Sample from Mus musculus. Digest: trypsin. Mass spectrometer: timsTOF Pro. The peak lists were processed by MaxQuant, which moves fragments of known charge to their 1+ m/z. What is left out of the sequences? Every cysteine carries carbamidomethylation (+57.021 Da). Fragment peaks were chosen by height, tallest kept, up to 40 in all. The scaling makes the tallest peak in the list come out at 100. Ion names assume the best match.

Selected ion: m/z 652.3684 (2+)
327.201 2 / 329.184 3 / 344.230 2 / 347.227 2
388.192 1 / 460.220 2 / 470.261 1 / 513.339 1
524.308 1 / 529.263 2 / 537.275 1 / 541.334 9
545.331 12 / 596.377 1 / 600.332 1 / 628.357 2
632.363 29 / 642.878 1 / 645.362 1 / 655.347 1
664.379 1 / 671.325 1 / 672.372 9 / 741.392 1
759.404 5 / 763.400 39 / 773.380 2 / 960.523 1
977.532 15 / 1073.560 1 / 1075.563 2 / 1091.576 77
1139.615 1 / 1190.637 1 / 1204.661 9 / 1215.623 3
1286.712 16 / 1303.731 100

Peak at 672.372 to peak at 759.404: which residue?
The observed gap, 87.032, agrees with the residue mass of serine (S), 87.032.

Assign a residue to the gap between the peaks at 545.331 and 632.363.
Gap: 87.032 | Match: serine (S) | Residue mass: 87.032

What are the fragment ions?
m/z 1303.731: prec
m/z 1091.576: y9
m/z 763.400: y7
m/z 632.363: y6
m/z 977.532: y8
m/z 545.331: y5
m/z 672.372: b5
m/z 1204.661: y10
m/z 541.334: b4
m/z 759.404: b6
m/z 329.184: NK(+86.04) internal
m/z 327.201: b3
m/z 460.220: NK(+86.04)M internal
m/z 347.227: y3
m/z 1073.560: y9-H2O
m/z 1139.615: b10-H2O
m/z 655.347: b5-NH3
m/z 741.392: b6-H2O
m/z 524.308: b4-NH3
m/z 513.339: a4

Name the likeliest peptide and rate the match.
1) VINK(+86.04)MSPTSLK 90%

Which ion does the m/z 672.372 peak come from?
The signal at m/z 672.372 corresponds to b5, namely the first 5 residues (VINKM), charge 1+.

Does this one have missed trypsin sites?
Missed cleavages: none.

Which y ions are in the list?
y3, y5, y6, y7, y8, y9 and y10.